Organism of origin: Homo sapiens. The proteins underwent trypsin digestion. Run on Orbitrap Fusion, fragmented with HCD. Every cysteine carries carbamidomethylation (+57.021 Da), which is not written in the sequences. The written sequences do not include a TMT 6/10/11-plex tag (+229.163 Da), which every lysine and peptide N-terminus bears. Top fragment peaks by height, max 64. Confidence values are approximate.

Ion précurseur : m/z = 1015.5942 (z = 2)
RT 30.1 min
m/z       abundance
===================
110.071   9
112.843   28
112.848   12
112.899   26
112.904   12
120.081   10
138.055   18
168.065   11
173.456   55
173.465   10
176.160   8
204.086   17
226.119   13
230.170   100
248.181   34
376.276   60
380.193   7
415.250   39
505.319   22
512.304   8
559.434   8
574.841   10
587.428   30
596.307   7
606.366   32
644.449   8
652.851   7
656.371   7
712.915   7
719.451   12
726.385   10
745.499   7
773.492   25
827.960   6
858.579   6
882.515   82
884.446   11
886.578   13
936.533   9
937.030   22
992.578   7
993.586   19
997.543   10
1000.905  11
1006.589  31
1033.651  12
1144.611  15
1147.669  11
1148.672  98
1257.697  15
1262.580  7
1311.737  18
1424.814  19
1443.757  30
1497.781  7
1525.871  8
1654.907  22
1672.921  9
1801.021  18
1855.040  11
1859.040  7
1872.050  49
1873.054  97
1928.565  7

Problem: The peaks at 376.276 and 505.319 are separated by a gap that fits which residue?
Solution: The spacing comes out at 129.043. That corresponds to glutamate (E), residue mass 129.043.

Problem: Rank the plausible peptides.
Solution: KGELFDYLTEK (0.99)

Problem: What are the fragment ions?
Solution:
120.08	Imm-F
230.17	tag ion
376.28	y1
505.32	y2
559.43	a1
574.84	b6²⁺
587.43	b1
606.37	y3
644.45	b2
656.37	b7²⁺
712.92	b8²⁺
719.45	y4
745.50	a3
773.49	b3
827.96	b10²⁺
858.58	a4
882.52	y5
886.58	b4
997.54	y6
1006.59	precursor-H2O²⁺
1033.65	b5
1144.61	y7
1148.67	b6
1257.70	y8
1311.74	b7
1424.81	b8
1443.76	y10
1525.87	b9
1654.91	b10

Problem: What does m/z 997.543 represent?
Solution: The signal at m/z 997.543 is annotated y6: the last 6 residues (DYLTEK), charge 1+.